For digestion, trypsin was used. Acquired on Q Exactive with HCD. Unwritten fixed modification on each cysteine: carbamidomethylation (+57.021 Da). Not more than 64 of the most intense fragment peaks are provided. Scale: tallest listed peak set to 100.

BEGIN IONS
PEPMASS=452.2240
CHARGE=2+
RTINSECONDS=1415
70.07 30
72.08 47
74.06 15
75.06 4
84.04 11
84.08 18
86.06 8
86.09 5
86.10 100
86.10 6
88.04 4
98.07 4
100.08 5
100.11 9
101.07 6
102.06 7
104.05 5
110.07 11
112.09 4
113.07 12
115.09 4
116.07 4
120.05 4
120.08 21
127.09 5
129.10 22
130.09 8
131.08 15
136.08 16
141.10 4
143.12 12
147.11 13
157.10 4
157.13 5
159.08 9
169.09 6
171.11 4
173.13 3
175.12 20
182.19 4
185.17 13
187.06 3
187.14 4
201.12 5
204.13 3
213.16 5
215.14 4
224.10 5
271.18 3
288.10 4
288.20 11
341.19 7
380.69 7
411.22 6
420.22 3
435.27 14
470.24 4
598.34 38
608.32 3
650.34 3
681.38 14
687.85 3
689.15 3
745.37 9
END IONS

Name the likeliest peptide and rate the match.
#1 GTM(+15.99)YFIR: 0.99

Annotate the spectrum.
y1 175.12; y2 288.20; y3 435.27; y4 598.34; y5 745.37; b2 159.08; y2-NH3 271.18; y5-CH4SO 681.38; b3-H2O 288.10; a2 131.08; immonium T 74.06; immonium L/I 86.10; immonium M 104.05; immonium R-NH3 112.09; immonium F 120.08; immonium Y 136.08

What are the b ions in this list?
b2.

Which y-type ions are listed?
y1, y2, y3, y4 and y5.